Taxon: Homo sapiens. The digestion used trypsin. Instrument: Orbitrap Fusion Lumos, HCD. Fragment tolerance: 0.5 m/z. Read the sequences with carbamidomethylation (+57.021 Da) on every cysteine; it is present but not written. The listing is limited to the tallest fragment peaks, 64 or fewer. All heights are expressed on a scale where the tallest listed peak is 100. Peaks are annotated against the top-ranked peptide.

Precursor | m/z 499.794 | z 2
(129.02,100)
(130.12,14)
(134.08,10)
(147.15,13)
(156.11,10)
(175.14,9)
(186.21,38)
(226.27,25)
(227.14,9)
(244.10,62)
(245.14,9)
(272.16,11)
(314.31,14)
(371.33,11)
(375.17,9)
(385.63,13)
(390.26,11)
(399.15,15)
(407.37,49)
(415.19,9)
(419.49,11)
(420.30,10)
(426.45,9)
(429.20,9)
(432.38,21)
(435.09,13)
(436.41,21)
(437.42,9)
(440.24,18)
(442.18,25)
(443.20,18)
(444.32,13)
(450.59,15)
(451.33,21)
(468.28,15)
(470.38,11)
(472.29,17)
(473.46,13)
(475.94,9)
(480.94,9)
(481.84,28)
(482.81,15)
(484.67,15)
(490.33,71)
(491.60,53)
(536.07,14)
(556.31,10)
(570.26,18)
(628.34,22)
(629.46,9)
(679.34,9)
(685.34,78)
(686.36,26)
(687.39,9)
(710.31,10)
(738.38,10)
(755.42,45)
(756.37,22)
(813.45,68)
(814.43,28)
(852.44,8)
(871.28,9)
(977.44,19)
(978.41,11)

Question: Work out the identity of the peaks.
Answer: y1-H2O (129.02); y1 (147.15); b2 (186.21); y2 (244.10); b3 (314.31); b4 (371.33); y3 (375.17); y8++ (407.37); y4-NH3 (415.19); b5 (468.28); prec-H2O++ (490.33); prec-NH3++ (491.60); y6 (628.34); y6 iso1 (629.46); y7 (685.34); y7 iso1 (686.36); b8-NH3 (738.38); b8 (755.42); b8 iso1 (756.37); y8 (813.45); y8 iso1 (814.43); b9 (852.44)

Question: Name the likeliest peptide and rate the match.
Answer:
1) GKKGPVGMPK	0.99

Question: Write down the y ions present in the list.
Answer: y1, y2, y3, y6, y7 and y8.

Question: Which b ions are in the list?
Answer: b2, b3, b4, b5, b8 and b9.

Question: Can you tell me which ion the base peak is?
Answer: For m/z 129.02, the assignment is y1-H2O: the last residue (K), charge 1+ after loss of water.